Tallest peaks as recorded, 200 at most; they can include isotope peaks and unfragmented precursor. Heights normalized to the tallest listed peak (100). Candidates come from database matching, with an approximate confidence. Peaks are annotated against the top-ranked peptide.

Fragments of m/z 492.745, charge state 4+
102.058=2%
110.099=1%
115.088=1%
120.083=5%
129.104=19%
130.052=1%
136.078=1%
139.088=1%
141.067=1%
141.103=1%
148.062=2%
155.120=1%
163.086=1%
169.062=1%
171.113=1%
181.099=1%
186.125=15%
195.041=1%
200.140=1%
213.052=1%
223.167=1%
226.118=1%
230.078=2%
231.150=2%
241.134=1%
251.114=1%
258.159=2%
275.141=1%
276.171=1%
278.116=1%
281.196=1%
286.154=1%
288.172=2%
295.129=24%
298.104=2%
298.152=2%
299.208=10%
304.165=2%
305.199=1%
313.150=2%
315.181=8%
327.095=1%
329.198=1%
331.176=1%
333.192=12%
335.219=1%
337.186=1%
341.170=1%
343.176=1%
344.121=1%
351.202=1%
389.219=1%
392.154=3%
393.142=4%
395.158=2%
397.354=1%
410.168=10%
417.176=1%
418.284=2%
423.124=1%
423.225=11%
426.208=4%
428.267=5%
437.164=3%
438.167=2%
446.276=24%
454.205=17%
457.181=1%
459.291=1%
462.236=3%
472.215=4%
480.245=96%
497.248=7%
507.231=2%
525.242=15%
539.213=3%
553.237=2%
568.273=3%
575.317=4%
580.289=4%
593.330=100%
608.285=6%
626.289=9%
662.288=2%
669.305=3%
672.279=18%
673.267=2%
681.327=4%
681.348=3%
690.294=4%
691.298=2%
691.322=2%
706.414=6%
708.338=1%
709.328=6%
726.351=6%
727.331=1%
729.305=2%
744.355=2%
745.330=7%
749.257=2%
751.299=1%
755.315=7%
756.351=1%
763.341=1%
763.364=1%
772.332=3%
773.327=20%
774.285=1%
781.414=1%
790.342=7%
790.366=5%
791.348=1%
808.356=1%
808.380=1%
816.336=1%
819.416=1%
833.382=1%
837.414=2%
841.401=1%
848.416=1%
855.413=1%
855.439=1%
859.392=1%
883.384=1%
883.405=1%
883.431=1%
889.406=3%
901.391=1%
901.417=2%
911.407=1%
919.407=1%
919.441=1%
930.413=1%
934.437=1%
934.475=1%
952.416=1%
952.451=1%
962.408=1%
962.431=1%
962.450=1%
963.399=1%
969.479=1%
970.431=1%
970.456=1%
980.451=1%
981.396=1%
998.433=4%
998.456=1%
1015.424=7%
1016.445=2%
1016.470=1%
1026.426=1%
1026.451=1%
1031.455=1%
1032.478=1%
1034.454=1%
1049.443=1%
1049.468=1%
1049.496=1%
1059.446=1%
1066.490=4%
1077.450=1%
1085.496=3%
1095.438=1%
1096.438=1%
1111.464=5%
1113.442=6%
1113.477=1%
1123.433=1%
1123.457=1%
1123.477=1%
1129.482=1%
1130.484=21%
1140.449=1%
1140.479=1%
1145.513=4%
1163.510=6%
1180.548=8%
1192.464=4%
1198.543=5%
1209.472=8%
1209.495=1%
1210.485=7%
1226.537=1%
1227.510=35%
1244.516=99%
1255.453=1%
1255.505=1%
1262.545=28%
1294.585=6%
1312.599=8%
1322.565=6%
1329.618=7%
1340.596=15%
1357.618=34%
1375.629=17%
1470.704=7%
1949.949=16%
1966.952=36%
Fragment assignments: 148.062 -> y1+ +E, 295.129 -> y2+ +F, 423.225 -> y3+ +K, 480.245 -> y4+ +G, 593.330 -> y5+ +L, 706.414 -> y6+ +L, 472.215 -> b4+, 690.294 -> b6+ +AM(+15.99), 1034.454 -> b9+ +TKD, 1262.545 -> b11+ +NN, 1375.629 -> b12+ +L, 837.414 -> b15++ +LGK, 130.052 -> y1-H2O+, 462.236 -> y4-H2O+, 575.317 -> y5-H2O+, 169.062 -> b2-H2O+, 298.104 -> b3-H2O+, 454.205 -> b4-H2O+, 525.242 -> b5-H2O+, 626.289 -> b6-CH4SO+, 672.279 -> b6-H2O+, 673.267 -> b6-NH3+, 773.327 -> b7-H2O+, 901.417 -> b8-H2O+, 970.456 -> b9-CH4SO+, 1016.445 -> b9-H2O+, 1130.484 -> b10-H2O+, 1198.543 -> b11-CH4SO+, 1357.618 -> b12-H2O+, 1470.704 -> b13-H2O+, 171.113 -> internal LG, 186.125 -> internal GK, 230.078 -> internal DN, 276.171 -> internal KF, 286.154 -> internal ER, 299.208 -> internal LGK, 333.192 -> internal GKF, 344.121 -> internal DNN, 446.276 -> internal LGKF, 120.083 -> immonium F, 691.298 -> b6+ 13C
Putative peptide: EGERAM(+15.99)TKDNNLLGKFE
Chance of being right: 0.99
Close rivals: none close
PTMs: oxidation on M6
Monoisotopic mass: 1966.9418 Da
Matched intensity: 50%
Backbone bonds with an ion: 9 of 16
Observed mass: 1966.951 Da
Residues the ladder does not order: E1-R4, A5-M6, T7-D9

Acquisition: Species: Homo sapiens. The sample: run type: fraction series; strain: IHW09090; material: HLA-homozygous B lymphoblastoid cells; medium: RPMI with 15% fetal bovine serum and sodium pyruvate; extract: HLA-DQ-bound peptides (SPVL3 antibody affinity eluate); fraction: RP-HPLC fraction 20. These are peptides measured without any protease digest. These spectra were measured on TripleTOF 5600.